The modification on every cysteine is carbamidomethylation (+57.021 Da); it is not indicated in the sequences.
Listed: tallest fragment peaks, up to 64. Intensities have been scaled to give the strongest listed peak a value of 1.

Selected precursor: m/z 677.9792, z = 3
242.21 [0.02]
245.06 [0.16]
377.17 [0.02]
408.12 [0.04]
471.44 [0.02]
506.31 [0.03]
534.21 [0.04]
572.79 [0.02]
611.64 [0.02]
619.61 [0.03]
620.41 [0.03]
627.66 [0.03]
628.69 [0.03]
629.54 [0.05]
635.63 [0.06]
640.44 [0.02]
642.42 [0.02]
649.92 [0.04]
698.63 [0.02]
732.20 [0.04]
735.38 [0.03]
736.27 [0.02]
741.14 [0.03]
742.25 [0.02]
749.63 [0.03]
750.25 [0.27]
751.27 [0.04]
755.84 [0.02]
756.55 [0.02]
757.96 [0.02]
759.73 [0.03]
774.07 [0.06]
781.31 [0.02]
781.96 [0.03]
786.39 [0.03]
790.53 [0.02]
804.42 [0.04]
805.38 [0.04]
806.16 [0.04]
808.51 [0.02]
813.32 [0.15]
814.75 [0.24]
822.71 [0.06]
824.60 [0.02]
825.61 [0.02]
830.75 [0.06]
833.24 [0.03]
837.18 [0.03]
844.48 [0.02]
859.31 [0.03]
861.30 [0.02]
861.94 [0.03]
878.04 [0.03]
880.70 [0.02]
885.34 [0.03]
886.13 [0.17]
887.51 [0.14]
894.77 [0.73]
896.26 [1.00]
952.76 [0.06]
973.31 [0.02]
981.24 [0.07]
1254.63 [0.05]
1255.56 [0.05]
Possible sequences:
- AGIYEPWRDKYMNYPE | 0.99
Mods: none
Molecular formula: C94H130N22O27S
Intensity explained: 58%
Organism: Schizosaccharomyces pombe
Order not fixed by the main ion series: A1-I3, P6-R8, D9-M12, P15-E16
What each peak is:
242.21 [0.02] = b3
245.06 [0.16] = y2
377.17 [0.02] = ?
408.12 [0.04] = y3
471.44 [0.02] = ?
506.31 [0.03] = ?
534.21 [0.04] = b5
572.79 [0.02] = ?
611.64 [0.02] = ?
619.61 [0.03] = ?
620.41 [0.03] = ?
627.66 [0.03] = ?
628.69 [0.03] = ?
629.54 [0.05] = ?
635.63 [0.06] = ?
640.44 [0.02] = ?
642.42 [0.02] = ?
649.92 [0.04] = ?
698.63 [0.02] = ?
732.20 [0.04] = ?
735.38 [0.03] = ?
736.27 [0.02] = ?
741.14 [0.03] = ?
742.25 [0.02] = ?
749.63 [0.03] = ?
750.25 [0.27] = y11(2+)
751.27 [0.04] = ?
755.84 [0.02] = b12(2+)
756.55 [0.02] = ?
757.96 [0.02] = ?
759.73 [0.03] = ?
774.07 [0.06] = ?
781.31 [0.02] = ?
781.96 [0.03] = ?
786.39 [0.03] = ?
790.53 [0.02] = ?
804.42 [0.04] = ?
805.38 [0.04] = ?
806.16 [0.04] = ?
808.51 [0.02] = ?
813.32 [0.15] = b13(2+)
814.75 [0.24] = y12(2+)
822.71 [0.06] = ?
824.60 [0.02] = ?
825.61 [0.02] = ?
830.75 [0.06] = ?
833.24 [0.03] = ?
837.18 [0.03] = ?
844.48 [0.02] = ?
859.31 [0.03] = ?
861.30 [0.02] = ?
861.94 [0.03] = ?
878.04 [0.03] = ?
880.70 [0.02] = ?
885.34 [0.03] = ?
886.13 [0.17] = ?
887.51 [0.14] = ?
894.77 [0.73] = b14(2+)
896.26 [1.00] = y13(2+)
952.76 [0.06] = ?
973.31 [0.02] = b8
981.24 [0.07] = ?
1254.63 [0.05] = ?
1255.56 [0.05] = ?

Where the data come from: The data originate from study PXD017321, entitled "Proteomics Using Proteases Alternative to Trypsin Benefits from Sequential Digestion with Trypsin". Species: Schizosaccharomyces pombe OY26. The instrument in this experiment was LTQ Orbitrap Elite; ions were fragmented by CID. Fragment tolerance: 0.5 m/z.